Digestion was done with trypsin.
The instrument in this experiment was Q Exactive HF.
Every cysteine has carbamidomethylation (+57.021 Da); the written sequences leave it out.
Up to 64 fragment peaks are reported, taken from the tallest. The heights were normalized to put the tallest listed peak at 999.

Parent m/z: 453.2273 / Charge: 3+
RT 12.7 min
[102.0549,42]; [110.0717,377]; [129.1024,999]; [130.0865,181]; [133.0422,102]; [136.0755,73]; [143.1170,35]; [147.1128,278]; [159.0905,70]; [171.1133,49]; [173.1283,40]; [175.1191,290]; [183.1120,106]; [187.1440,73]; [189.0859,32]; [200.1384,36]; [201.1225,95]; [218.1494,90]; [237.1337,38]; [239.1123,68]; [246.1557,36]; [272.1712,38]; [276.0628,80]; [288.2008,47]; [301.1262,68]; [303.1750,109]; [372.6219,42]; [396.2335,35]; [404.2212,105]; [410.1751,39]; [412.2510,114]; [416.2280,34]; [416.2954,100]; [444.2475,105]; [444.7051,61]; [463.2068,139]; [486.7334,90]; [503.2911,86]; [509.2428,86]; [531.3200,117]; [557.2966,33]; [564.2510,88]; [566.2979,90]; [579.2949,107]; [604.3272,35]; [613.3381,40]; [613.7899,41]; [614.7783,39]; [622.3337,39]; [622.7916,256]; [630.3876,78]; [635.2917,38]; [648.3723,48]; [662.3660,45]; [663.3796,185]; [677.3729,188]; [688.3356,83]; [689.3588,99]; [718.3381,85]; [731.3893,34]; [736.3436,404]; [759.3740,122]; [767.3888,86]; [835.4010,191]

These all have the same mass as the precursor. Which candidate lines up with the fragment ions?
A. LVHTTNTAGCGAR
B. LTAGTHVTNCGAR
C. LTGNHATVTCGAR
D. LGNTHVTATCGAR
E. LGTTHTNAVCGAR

It is D, LGNTHVTATCGAR. How many b and y ions does each candidate match? 5 for A, 6 for B, 8 for C, 12 for D and 6 for E.

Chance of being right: 99%
Explained peaks:
- 110.0717: imm(H)
- 133.0422: imm(C(cam))
- 143.1170: a2
- 171.1133: b2
- 175.1191: y1
- 246.1557: y2
- 303.1750: y3
- 410.1751: internal-GNTH
- 463.2068: y4
- 486.7334: y9^2
- 564.2510: y5
- 604.3272: b6-H2O
- 613.7899: y12-H2O^2
- 622.3337: b6
- 622.7916: y12^2
- 635.2917: y6
- 718.3381: y7-H2O
- 736.3436: y7
- 835.4010: y8